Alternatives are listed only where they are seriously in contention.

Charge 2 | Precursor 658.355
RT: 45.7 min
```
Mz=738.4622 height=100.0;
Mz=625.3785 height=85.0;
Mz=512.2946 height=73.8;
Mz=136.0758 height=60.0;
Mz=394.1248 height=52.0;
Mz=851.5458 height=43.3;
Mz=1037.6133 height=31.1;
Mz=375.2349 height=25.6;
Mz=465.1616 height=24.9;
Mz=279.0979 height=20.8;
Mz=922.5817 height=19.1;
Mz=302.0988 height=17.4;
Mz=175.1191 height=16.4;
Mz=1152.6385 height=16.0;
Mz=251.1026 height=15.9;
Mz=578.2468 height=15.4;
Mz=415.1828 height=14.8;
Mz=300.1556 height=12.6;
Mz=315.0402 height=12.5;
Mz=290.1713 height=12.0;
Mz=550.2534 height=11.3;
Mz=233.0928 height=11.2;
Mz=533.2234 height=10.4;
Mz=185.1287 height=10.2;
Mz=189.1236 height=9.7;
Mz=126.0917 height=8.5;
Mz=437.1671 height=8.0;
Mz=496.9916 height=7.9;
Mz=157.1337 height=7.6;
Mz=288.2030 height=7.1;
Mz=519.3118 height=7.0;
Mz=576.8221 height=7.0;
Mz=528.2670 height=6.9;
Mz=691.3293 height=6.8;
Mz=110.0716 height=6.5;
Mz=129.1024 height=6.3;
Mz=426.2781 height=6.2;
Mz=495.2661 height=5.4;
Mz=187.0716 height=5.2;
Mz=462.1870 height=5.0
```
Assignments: 175.1191 [y1], 288.2030 [y2], 375.2349 [y3], 512.2946 [y4], 625.3785 [y5], 738.4622 [y6], 851.5458 [y7], 426.2781 [y7^2], 922.5817 [y8], 1037.6133 [y9], 519.3118 [y9^2], 1152.6385 [y10], 576.8221 [y10^2], 279.0979 [b2], 394.1248 [b3], 465.1616 [b4], 578.2468 [b5], 691.3293 [b6], 495.2661 [y4-NH3], 251.1026 [a2], 437.1671 [a4], 550.2534 [a5], 157.1337 [int. AL-CO], 185.1287 [int. AL], 187.0716 [int. DA], 300.1556 [int. DAL], 302.0988 [int. DDA], 415.1828 [int. DDAL], 110.0716 [H immonium], 136.0758 [Y immonium]
Peptide: YDDALLIHSLR [99%]
Calculated mass: 1314.6932 Da
Cleavages seen: 10 of 10
Source protein: Interferon-inducible GTPase 5 (IRGC, Q6NXR0)
Species: Homo sapiens
Measured neutral mass: 1314.695 Da
Stretches of unproven order: none

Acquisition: organism=Homo sapiens. The fragments were produced by HCD.